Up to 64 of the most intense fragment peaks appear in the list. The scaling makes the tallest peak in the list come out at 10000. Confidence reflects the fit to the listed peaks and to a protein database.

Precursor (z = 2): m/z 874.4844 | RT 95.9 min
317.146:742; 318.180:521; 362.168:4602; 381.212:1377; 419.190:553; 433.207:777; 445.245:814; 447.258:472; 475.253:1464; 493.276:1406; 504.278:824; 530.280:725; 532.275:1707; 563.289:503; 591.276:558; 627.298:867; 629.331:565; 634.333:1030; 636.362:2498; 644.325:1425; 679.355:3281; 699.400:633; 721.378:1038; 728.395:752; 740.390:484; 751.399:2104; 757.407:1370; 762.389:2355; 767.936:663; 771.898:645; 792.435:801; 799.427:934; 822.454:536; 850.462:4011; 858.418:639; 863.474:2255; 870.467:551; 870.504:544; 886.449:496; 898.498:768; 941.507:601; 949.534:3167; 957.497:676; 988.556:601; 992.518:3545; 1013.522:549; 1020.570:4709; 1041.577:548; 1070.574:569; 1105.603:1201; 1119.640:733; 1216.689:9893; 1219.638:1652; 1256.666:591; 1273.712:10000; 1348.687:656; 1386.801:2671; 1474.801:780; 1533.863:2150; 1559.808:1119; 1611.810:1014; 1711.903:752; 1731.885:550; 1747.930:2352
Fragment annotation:
318.180	int(FLG)
362.168	b3
447.258	a4
475.253	b4
504.278	a5
532.275	b5
629.331	b6
636.362	y5
728.395	b7
751.399	y6
799.427	b8
850.462	y7
870.504	a9
898.498	b9
949.534	y8
1020.570	y9
1119.640	y10
1216.689	y11
1256.666	y12-NH3
1273.712	y12
1386.801	y13
1533.863	y14
Ranking:
  DVFLGPVAVVDNYVLK (confidence 0.99)
Mods: none; Theoretical neutral mass: 1746.9556 Da; Stretches of unproven order: D1-V2, N12-K16
Probably mixed in: VSTLENIEAIWAQFK [z=2] - y4 493.276, b5 530.280, b6 644.325, y5 679.355, b7 757.407, y6 792.435, y7 863.474, b8 886.449, y8 992.518, b10 1070.574, y9 1105.603, y10 1219.638, y11 1348.687

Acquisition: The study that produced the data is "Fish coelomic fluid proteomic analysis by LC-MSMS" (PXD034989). Protease for the digest: trypsin. MS used: timsTOF Pro.